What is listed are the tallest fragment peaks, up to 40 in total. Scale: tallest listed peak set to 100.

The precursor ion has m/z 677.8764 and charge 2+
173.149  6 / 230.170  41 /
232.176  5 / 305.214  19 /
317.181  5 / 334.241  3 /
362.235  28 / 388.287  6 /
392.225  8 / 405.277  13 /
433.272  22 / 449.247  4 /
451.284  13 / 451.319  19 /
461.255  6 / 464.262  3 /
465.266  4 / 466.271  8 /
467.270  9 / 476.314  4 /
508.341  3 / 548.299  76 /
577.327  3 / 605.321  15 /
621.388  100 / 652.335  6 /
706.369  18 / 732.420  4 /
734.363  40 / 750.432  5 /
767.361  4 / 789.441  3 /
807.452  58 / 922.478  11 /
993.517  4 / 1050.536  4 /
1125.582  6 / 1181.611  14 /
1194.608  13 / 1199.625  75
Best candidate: (tmtpro)-QDPSGDK(tmtpro), 0.80; alternatively something unlisted, 0.20
Precursor neutral mass: 1353.738 Da
Annotation: b2 (548.299); y5 (807.452); b1 (433.272); y1 (451.319); tag ion (305.214); a1 (405.277); y6 (922.478); y5-H2O (789.441)

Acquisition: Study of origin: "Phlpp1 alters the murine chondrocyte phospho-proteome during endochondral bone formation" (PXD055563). Species sampled: Mus musculus. Sample details: material: chondrocytes; extract: total protein (unenriched); fraction: 07. The enzyme used for digestion was trypsin. Source instrument: Orbitrap Fusion Lumos.